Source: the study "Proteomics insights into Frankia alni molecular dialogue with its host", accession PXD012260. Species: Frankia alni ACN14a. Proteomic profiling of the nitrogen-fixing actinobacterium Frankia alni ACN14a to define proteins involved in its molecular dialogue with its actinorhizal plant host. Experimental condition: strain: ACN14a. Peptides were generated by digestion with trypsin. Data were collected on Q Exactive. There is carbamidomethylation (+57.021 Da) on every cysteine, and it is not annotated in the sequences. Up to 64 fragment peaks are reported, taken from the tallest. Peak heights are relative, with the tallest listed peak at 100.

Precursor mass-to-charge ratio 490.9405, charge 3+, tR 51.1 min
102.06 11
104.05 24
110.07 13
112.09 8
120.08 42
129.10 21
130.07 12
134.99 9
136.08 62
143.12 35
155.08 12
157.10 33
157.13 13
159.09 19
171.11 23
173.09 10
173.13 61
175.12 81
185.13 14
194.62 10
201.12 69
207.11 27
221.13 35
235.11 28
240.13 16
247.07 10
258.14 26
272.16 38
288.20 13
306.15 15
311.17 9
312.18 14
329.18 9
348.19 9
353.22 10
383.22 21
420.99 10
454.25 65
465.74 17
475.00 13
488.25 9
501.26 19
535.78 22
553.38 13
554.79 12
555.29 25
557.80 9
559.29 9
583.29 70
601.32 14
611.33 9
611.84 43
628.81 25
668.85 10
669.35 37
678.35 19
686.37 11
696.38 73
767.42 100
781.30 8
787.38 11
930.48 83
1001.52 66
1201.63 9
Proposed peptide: IGVSLAYALEAAHR [favoured, 70%]; VGISLAYALEAAHR [outside chance, 20%]
Another sequence also explains some of the peaks.
Neutral mass: 1469.800 Da
Labelled peaks (first sequence): imm(E) 102.06, imm(H) 110.07, imm(R-NH3) 112.09, internal-GV-CO 129.10, imm(Y) 136.08, a2 143.12, internal-GV 157.10, internal-LA-CO 157.13, b2 171.11, internal-SL-CO 173.13, y1 175.12, internal-LA 185.13, internal-SL 201.12, internal-AY-CO 207.11, internal-AY 235.11, internal-SLA 272.16, internal-AYA 306.15, y2 312.18, internal-LAY 348.19, y3 383.22, y4 454.25, y8++ 465.74, y9++ 501.26, y10++ 557.80, y5 583.29, y11++ 601.32, y6 696.38, y7 767.42, y8 930.48, y9 1001.52, y11 1201.63